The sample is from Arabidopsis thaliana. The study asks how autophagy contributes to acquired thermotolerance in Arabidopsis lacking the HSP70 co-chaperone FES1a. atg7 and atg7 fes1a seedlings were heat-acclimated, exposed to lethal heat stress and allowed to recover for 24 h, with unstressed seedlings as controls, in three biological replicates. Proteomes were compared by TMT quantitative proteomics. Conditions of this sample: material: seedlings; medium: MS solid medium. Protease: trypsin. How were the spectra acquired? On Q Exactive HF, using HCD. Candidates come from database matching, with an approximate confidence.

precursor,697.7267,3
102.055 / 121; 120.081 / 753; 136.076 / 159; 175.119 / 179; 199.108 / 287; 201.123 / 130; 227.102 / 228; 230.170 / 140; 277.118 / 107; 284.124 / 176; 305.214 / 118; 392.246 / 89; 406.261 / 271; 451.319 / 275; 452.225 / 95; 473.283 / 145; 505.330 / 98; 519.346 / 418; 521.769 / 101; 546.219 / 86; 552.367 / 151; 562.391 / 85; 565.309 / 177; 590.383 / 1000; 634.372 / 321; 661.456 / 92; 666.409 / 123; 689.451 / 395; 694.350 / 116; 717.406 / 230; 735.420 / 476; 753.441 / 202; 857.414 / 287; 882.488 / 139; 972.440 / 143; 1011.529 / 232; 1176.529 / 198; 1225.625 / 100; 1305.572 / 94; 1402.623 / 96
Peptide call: [TMTpro]-SLETFEVDISNTK[TMTpro] - good
Cleavages seen: 11 of 12; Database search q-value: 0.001; Precursor neutral mass: 2090.158 Da
Fragment annotation: 102.055 (imm E), 120.081 (imm F), 305.214 (intact tag), 392.246 (b1), 451.319 (y1), 505.330 (b2), 552.367 (y2), 634.372 (b3), 666.409 (y3), 717.406 (b4-H2O), 735.420 (b4), 753.441 (y4), 882.488 (b5), 1011.529 (b6), 1225.625 (b8)
Probably co-isolated: [TMTpro]-TIAVPEGFDYELYNR (3+, m/z 697.69): 175.119 (y1), 452.225 (y3), 519.346 (b2), 565.309 (y4), 590.383 (b3), 689.451 (b4), 694.350 (y5), 857.414 (y6), 972.440 (y7), 1176.529 (y9), 1305.572 (y10), 1402.623 (y11)